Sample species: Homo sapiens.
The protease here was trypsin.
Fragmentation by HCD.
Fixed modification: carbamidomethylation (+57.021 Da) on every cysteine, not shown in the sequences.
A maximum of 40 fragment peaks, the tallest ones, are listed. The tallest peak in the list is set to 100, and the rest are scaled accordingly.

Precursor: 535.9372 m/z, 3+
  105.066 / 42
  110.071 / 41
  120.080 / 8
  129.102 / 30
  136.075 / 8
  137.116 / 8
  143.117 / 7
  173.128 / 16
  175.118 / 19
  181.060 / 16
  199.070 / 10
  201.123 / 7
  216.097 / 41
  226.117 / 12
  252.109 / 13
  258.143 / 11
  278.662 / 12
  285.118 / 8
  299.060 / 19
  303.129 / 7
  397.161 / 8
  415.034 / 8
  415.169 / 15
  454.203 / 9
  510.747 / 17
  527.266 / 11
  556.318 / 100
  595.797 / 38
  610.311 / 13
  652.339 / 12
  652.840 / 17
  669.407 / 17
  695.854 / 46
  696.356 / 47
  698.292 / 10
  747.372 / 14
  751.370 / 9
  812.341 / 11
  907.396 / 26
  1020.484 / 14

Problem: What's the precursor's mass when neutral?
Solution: Taking the proton mass 1.00728 off the m/z and then multiplying by 3 gives 1604.790 Da.

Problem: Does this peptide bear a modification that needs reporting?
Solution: No, none.

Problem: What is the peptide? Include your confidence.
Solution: SQSLGIICHFCKR
P(correct): 99%

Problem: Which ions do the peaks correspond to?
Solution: y11++ isotope at 696.356, y11++ at 695.854, Imm-H at 110.071, b2+ at 216.097, y9++ at 595.797, y6+ at 907.396, y1+ at 175.118, y7++ at 510.747, y10++ isotope at 652.840, int. SL-CO at 173.128, y7+ at 1020.484, y5+ at 747.372, y4+ at 610.311, y10++ at 652.339, int. SLG at 258.143, b2-NH3+ at 199.070, y6++ at 454.203, y12-NH3++ at 751.370, Imm-F at 120.080, b3-H2O+ at 285.118, int. SL at 201.123, b3+ at 303.129

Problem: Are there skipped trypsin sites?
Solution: Yes: after K12 (1 in all).